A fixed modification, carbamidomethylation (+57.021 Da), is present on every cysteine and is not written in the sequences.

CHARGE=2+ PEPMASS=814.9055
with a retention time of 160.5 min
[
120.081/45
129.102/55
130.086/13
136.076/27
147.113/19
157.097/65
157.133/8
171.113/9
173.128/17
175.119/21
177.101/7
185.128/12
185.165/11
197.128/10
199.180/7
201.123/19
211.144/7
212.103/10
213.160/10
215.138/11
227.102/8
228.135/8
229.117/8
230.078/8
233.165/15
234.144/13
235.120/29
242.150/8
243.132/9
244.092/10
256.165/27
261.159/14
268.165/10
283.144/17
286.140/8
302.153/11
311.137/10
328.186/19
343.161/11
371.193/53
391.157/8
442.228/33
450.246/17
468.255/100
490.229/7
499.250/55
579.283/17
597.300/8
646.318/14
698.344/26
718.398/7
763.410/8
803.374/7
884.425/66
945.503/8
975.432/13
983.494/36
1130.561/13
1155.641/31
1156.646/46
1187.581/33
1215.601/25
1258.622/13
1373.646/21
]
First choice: [Carbamyl]-LVDAGFVWTEPHSK
Confidence in the match: confident
Modified residues: carbamylation on the N-terminus | Chemical formula: C75H109N19O22 | Intensity explained: 62% | Bond coverage: 12 of 13 | Protein's organism: Homo sapiens | Neutral mass: 1627.796 Da
Ion assignments: F immonium 120.08, a1+ 129.10, y1-NH3+ 130.09, y1+ 147.11, b1+ 157.10, internal EP 227.10, y2+ 234.14, internal PH 235.12, internal DAG 244.09, b2+ 256.17, internal VDA 286.14, internal VDAG 343.16, b3+ 371.19, b4+ 442.23, y4-H2O+ 450.25, y4+ 468.26, b5+ 499.25, y5-H2O+ 579.28, y5+ 597.30, b6+ 646.32, y6+ 698.34, y7+ 884.43, y8+ 983.49, y9+ 1130.56, y10+ 1187.58, y12+ 1373.65

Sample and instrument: The sample originates from Homo sapiens. The sample: run type: fraction series; strain: HEK293; material: cells; dose: 250 µg peptide; fraction: 02. Digestion enzyme: trypsin. How were the ions fragmented? By HCD.